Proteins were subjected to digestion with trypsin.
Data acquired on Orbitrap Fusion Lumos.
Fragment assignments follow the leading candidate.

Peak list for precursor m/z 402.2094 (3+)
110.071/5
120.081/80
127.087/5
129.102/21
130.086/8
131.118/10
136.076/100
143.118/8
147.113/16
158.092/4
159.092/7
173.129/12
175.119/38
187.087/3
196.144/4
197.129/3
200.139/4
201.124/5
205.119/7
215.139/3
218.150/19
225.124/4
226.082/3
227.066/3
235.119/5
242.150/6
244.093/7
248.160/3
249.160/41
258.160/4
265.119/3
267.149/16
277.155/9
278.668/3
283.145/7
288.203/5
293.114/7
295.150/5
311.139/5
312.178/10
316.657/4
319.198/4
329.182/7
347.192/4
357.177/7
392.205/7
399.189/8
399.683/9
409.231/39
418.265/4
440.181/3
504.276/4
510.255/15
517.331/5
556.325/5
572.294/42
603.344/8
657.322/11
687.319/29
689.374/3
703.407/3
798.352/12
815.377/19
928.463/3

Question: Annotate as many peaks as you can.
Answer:
m/z 136.08: imm. Y
m/z 572.29: y4
m/z 249.16: a2
m/z 409.23: y3
m/z 175.12: y1
m/z 687.32: y5
m/z 815.38: y6
m/z 798.35: y6-NH3
m/z 312.18: y2
m/z 399.68: y6-NH3++
m/z 277.16: b2
m/z 399.19: y6-H2O++
m/z 392.21: y3-NH3
m/z 357.18: internal-LQD
m/z 205.12: y3++
m/z 244.09: internal-QD
m/z 242.15: internal-LQ
m/z 235.12: internal-PH
m/z 295.15: y2-NH3
m/z 110.07: imm. H
m/z 158.09: y1-NH3
m/z 928.46: y7

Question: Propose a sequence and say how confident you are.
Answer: LYLQDYPHR
Estimated confidence: very high, 99%
Not ruled out: nothing close

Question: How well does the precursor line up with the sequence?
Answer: Compared with the calculated m/z (402.2085), the error amounts to +2.2 ppm.

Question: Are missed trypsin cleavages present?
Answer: No, none.

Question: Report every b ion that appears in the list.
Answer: b2.